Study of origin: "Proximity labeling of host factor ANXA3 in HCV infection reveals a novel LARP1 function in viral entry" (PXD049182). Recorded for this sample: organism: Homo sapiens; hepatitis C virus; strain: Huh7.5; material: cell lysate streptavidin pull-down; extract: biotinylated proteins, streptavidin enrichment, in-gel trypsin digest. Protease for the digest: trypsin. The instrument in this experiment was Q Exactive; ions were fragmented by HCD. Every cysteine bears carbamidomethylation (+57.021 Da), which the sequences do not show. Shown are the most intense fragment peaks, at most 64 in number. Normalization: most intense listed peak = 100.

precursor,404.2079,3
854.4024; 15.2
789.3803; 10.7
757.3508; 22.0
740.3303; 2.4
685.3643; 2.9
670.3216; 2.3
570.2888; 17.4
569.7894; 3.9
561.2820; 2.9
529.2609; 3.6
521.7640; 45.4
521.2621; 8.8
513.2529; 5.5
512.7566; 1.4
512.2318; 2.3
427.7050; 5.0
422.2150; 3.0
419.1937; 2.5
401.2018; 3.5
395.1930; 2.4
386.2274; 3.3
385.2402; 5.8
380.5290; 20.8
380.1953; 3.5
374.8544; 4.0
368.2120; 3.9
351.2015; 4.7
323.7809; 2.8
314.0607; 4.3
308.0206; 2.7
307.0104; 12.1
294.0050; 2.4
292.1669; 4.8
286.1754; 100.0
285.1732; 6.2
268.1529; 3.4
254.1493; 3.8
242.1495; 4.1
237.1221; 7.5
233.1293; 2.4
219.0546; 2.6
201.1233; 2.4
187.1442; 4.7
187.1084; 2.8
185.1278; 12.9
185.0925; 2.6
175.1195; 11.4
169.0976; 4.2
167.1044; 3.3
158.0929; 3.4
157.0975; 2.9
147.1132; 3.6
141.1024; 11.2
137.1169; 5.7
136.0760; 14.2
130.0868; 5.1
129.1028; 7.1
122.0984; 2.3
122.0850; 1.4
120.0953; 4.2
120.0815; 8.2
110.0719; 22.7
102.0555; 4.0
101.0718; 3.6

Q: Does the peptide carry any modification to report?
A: Yes, the peptide bears a heavy SILAC label on R4 and a heavy SILAC label on R10.

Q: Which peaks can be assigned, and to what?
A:
185.1278  y1
286.1754  y2
401.2018  y3
529.2609  y4
789.3803  y6
395.1930  y6++
521.7640  y8++
570.2888  y9++
380.5290  y9+++
169.0976  b2
512.2318  y4-NH3
512.7566  y8-H2O++
513.2529  y8-NH3++
561.2820  y9-H2O++
141.1024  a2
157.0975  internal-PS-CO
185.0925  internal-PS
254.1493  internal-SR[+10.0083]
351.2015  internal-PSR[+10.0083]
101.0718  immonium Q
136.0760  immonium Y

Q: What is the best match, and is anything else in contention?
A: APSR[+10.0083]PYQDTR[+10.0083] (confident, 99%)